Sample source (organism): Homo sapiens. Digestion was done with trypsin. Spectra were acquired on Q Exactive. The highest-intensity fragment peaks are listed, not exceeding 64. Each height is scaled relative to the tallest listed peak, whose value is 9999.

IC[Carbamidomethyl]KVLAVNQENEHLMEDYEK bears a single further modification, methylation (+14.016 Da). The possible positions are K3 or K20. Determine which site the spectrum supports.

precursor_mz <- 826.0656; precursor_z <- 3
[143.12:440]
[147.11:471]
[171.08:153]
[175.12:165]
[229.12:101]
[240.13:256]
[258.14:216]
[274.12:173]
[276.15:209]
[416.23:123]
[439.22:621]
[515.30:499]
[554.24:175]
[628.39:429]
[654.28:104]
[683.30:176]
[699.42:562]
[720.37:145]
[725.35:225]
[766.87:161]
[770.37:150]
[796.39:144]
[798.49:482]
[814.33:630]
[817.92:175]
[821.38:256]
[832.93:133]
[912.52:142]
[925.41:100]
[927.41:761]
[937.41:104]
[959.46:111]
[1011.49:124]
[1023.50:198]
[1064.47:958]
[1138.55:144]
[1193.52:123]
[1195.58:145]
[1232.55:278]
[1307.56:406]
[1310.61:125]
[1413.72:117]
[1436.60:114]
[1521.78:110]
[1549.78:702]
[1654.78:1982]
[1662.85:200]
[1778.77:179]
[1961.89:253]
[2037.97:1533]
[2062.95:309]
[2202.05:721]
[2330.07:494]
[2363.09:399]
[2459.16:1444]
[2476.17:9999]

K3 is the site: IC[Carbamidomethyl]K[Methyl]VLAVNQENEHLMEDYEK. Ion evidence (y7+ at 927.41, y8+ at 1064.47 and b17+ at 2037.97) fits K3, not K20.

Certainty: fairly high
Fragment ions:
y1+	147.11
y2-H2O+	258.14
b2+	274.12
y2+	276.15
b3+	416.23
y3+	439.22
b4+	515.30
y4+	554.24
b5+	628.39
y10++	654.28
y5+	683.30
b6+	699.42
b13-NH3++	766.87
b7+	798.49
y6+	814.33
b8+	912.52
y7+	927.41
y8+	1064.47
y9+	1193.52
y10+	1307.56
y11+	1436.60
a13+	1521.78
b13+	1549.78
b14+	1662.85
y16+	1961.89
b17+	2037.97
b19+	2330.07
y19+	2363.09
precursor+	2476.17